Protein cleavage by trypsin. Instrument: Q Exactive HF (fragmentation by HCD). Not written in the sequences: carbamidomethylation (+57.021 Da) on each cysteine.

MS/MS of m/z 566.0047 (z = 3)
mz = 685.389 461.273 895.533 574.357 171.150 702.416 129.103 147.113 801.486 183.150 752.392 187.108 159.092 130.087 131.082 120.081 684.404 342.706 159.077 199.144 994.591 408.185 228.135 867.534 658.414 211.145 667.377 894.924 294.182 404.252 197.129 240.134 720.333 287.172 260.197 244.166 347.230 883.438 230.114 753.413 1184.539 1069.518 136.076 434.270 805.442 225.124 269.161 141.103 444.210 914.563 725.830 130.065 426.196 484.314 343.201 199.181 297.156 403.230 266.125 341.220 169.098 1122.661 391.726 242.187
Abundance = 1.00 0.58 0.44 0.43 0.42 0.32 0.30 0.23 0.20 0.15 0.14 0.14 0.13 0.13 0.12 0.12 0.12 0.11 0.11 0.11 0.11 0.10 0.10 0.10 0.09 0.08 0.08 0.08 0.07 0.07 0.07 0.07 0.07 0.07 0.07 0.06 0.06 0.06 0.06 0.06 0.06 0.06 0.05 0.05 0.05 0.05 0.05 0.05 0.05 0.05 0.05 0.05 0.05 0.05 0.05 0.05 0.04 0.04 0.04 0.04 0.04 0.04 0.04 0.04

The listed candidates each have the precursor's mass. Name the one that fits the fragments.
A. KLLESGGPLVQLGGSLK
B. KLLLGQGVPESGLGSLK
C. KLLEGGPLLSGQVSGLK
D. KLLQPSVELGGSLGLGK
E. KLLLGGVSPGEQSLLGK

Answer A: KLLESGGPLVQLGGSLK. The b and y ion matches total 17 for A, 7 for B, 5 for C, 7 for D and 2 for E.

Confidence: near certain, 99%
Ion assignments: 685.39 -> b7+, 461.27 -> y5+, 895.53 -> b9+, 574.36 -> y6+, 702.42 -> y7+, 129.10 -> y1-H2O+, 147.11 -> y1+, 801.49 -> y8+, 183.15 -> internal-PL-CO, 130.09 -> y1-NH3+, 684.40 -> y7-H2O+, 342.71 -> y7-H2O++, 994.59 -> b10+, 228.14 -> internal-VQ, 867.53 -> a9+, 211.15 -> internal-PL, 667.38 -> b7-H2O+, 404.25 -> y4+, 260.20 -> y2+, 347.23 -> y3+, 914.56 -> y9+, 484.31 -> b4+, 343.20 -> b7++, 341.22 -> internal-LVQ, 1122.66 -> b11+, 391.73 -> b8++, 242.19 -> b2+